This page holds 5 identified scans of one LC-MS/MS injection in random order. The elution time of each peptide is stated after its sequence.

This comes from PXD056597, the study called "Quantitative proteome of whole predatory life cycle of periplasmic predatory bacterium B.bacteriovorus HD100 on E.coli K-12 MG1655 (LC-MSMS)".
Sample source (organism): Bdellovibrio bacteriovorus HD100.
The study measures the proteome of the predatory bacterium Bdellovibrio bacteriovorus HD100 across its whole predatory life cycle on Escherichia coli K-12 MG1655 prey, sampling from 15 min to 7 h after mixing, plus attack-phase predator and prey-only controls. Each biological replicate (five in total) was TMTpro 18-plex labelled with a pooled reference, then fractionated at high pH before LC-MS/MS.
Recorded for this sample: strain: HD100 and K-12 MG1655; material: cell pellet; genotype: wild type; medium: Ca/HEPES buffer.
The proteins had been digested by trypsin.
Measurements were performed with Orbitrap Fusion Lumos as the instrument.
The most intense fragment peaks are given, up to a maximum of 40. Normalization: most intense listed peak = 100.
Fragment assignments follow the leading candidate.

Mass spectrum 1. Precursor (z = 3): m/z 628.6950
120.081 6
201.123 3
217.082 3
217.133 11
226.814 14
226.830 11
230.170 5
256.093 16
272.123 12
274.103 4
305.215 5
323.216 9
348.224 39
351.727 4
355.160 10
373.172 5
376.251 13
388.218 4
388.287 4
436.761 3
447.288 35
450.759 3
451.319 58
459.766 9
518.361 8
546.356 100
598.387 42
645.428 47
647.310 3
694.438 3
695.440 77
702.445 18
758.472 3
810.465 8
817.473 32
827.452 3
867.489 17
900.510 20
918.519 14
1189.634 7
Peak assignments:
- y1, 451.319
- y2, 598.387
- y3, 695.440
- y3²⁺, 348.224
- y4, 810.465
- y5, 867.489
- b1, 376.251
- b2, 447.288
- b3, 546.356
- b4, 645.428
- b5, 702.445
- b6, 817.473
- b7, 918.519
- b10, 1189.634
- b7-H2O, 900.510
- a3, 518.361
- internal TV, 201.123
- internal DT, 217.082
- internal GDT-H2O, 256.093
- internal VGD, 272.123
- internal GDT, 274.103
- internal VGDT, 373.172
- imm(F), 120.081
- whole tag, 305.215
Proposed peptide: (tmtpro)-AAVVGDTVGDPFK(tmtpro) (firm, 99%)
RT (min): 72.9

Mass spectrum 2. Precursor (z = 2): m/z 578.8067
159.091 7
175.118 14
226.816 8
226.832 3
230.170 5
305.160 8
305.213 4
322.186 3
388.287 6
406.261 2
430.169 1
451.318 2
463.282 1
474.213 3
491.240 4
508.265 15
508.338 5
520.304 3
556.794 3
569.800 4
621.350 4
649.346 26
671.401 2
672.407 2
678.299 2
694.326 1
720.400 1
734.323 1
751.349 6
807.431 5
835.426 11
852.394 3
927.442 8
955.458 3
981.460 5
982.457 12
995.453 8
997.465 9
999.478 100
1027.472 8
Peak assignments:
- y1, 175.118
- y2, 322.186
- y3, 508.265
- y5, 694.326
- y6, 751.349
- b1, 406.261
- b2, 463.282
- b3, 520.304
- b4, 649.346
- b5, 835.426
- y2-NH3, 305.160
- y3-NH3, 491.240
- y6-NH3, 734.323
- a4, 621.350
- a5, 807.431
- p-H2O²⁺, 569.800
- internal GGEW, 430.169
- imm(W), 159.091
- whole tag, 305.213
Proposed peptide: (tmtpro)-TGGEWFR (firm, 99%)
RT (min): 58.4

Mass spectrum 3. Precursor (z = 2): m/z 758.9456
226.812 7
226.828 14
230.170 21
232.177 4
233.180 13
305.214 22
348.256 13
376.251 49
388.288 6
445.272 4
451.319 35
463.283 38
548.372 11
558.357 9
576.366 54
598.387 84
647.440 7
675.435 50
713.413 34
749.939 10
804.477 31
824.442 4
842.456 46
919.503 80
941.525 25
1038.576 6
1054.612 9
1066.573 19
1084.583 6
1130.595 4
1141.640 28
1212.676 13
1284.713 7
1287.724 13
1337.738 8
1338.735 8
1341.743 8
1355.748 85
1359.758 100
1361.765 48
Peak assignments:
- y1, 451.319
- y2, 598.387
- y3, 713.413
- y4, 842.456
- y5, 941.525
- y6, 1054.612
- y7, 1141.640
- b1, 376.251
- b2, 463.283
- b3, 576.366
- b4, 675.435
- b5, 804.477
- b6, 919.503
- b7, 1066.573
- y4-H2O, 824.442
- b2-H2O, 445.272
- b3-H2O, 558.357
- a1, 348.256
- a3, 548.372
- a4, 647.440
- a7, 1038.576
- p-H2O²⁺, 749.939
- whole tag, 305.214
Proposed peptide: (tmtpro)-ASLVEDFK(tmtpro) (firm, 99%)
RT (min): 72.8

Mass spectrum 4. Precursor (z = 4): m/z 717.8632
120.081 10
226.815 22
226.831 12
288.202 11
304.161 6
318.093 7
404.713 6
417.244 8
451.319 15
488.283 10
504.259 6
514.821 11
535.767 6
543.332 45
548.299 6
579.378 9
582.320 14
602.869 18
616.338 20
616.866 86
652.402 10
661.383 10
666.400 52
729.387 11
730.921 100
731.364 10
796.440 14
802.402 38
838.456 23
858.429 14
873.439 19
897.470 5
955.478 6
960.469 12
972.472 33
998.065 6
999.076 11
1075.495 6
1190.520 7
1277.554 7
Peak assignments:
- y2, 304.161
- y3, 417.244
- y4, 488.283
- y5, 616.338
- y6, 731.364
- y7, 802.402
- y8, 873.439
- y9, 960.469
- y10, 1075.495
- y11, 1190.520
- y12, 1277.554
- b4²⁺, 514.821
- b5²⁺, 543.332
- b6²⁺, 616.866
- b7²⁺, 666.400
- b8²⁺, 730.921
- b9²⁺, 796.440
- b11²⁺, 897.470
- internal SDD, 318.093
- imm(F), 120.081
Proposed peptide: (tmtpro)-SK(tmtpro)GFGFVEMSDDSAADQAIER (firm, 99%)
Looks chimeric with: (tmtpro)-NYFENPMIGSDQK(tmtpro) (3+, m/z 717.71): y1 451.319, y2 579.378, b2 582.320, b3 729.387, y5 838.456, b4 858.429, b5 972.472
RT (min): 71.2

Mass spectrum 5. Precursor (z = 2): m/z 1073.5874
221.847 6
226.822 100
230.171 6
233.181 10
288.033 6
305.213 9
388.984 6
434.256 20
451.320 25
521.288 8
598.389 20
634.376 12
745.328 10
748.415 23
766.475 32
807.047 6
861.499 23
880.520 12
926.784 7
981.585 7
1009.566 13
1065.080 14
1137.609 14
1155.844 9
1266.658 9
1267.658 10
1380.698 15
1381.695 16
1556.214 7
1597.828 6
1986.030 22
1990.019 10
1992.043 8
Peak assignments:
- y1, 451.320
- y2, 598.389
- y4, 766.475
- y5, 880.520
- y6, 1009.566
- b1, 434.256
- b2, 521.288
- b3, 634.376
- b4, 748.415
- b5, 861.499
- b7, 1137.609
- b8, 1266.658
- b9, 1380.698
- y8-H2O, 1267.658
- p-NH3²⁺, 1065.080
- whole tag, 305.213
- b9 13C, 1381.695
Proposed peptide: (tmtpro)-ESLNLFEENPAFK(tmtpro) (firm, 99%)
RT (min): 83.6